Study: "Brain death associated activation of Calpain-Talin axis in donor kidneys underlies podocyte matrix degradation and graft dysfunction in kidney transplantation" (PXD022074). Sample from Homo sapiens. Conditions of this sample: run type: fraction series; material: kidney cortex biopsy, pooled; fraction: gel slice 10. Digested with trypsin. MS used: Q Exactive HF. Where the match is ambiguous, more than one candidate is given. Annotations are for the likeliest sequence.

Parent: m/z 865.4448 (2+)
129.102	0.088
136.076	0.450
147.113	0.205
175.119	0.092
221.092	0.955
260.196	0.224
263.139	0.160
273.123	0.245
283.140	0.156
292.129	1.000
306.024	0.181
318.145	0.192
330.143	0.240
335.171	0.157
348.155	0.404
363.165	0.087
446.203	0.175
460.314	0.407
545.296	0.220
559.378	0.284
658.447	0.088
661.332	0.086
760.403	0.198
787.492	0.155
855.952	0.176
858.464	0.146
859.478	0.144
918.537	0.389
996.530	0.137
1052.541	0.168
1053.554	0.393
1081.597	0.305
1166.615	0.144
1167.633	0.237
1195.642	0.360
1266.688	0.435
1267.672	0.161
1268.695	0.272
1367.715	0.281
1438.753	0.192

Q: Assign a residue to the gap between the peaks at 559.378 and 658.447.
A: Observed difference: 99.069. Matching residue: valine (V). Residue mass: 99.068.

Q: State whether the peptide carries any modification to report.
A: No, none to report.

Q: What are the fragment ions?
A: {"y1 +K": 147.113, "y2 +L": 260.196, "y4 +SL": 460.314, "y5 +V": 559.378, "y6 +V": 658.447, "y7 +E": 787.492, "y8 +M": 918.537, "y9 +Y": 1081.597, "y10 +N": 1195.642, "y11 +A": 1266.688, "y12 +T": 1367.715, "y13 +A": 1438.753, "b2 +YG": 221.092, "b3 +A": 292.129, "b4 +A": 363.165, "y1-H2O": 129.102, "b5-H2O": 446.203, "a4": 335.171, "Y immonium": 136.076}

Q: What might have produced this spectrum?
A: YGAATANYMEVVSLLK
Chance of being right: 99%

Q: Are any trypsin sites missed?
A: No, none.

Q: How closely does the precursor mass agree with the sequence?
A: The error is -0.4 ppm, given a calculated m/z of 865.4451.

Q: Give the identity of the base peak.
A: Ion b3 is the peak at m/z 292.129: the first 3 residues (YGA), charge 1+.